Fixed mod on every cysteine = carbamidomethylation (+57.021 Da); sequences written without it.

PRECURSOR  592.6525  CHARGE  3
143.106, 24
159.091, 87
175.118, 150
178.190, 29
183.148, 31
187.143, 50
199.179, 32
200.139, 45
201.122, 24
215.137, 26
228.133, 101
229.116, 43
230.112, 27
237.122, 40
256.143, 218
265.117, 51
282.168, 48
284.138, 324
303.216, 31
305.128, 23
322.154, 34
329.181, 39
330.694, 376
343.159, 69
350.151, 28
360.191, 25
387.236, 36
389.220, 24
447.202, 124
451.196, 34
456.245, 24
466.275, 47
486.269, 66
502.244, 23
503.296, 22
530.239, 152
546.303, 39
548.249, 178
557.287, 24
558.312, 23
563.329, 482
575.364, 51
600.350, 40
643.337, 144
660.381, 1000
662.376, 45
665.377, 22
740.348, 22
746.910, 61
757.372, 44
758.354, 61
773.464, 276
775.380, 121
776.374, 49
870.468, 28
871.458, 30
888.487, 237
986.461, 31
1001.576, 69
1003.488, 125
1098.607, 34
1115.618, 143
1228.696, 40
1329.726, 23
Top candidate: PWYTINLDLPPYKR
Conf.: almost certain
Close rivals: -
Modifications: none; Explained intensity: 88%; Cleavages seen: 12 of 13; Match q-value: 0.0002; Source protein: Acid ceramidase (ASAH1, Q13510); Protein positions: 48-61; Protein's organism: Homo sapiens; Peptide ends: one end was not made by the enzyme; Stretches of unproven order: P1-W2
Peak annotations:
| m/z | ion |
|---|---|
| 159.091 | Imm-W |
| 175.118 | y1 |
| 187.143 | internal TI-28 |
| 200.139 | internal IN-28 |
| 201.122 | internal LD-28 |
| 215.137 | internal TI |
| 228.133 | internal IN |
| 229.116 | internal LD |
| 237.122 | internal YT-28 |
| 256.143 | a2 |
| 265.117 | internal YT |
| 282.168 | y4^2+ |
| 284.138 | b2 |
| 303.216 | y2 |
| 322.154 | internal WY-28 |
| 329.181 | internal TIN |
| 330.694 | y5^2+ |
| 343.159 | internal NLD |
| 350.151 | internal WY |
| 387.236 | y6^2+ |
| 389.220 | internal PYK |
| 447.202 | b3 |
| 451.196 | internal WYT |
| 456.245 | internal INLD |
| 466.275 | y3 |
| 486.269 | internal PPYK |
| 530.239 | b4-18 |
| 546.303 | y4-17 |
| 548.249 | b4 |
| 558.312 | y9^2+ |
| 563.329 | y4 |
| 660.381 | y5 |
| 665.377 | y11^2+ |
| 746.910 | y12^2+ |
| 757.372 | b6-18 |
| 758.354 | b6-17 |
| 773.464 | y6 |
| 775.380 | b6 |
| 871.458 | y7-17 |
| 888.487 | y7 |
| 986.461 | b8-17 |
| 1001.576 | y8 |
| 1003.488 | b8 |
| 1115.618 | y9 |
| 1228.696 | y10 |

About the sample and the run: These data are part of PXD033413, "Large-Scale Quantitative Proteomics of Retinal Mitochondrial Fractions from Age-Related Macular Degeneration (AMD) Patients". Organism: Homo sapiens. Conditions of this sample: material: retinal pigment epithelium, organelle-enriched fraction; clinical group: no AMD (Minnesota Grading System stage 1). Proteolysis was carried out with trypsin. Spectrometer: Orbitrap Fusion Lumos.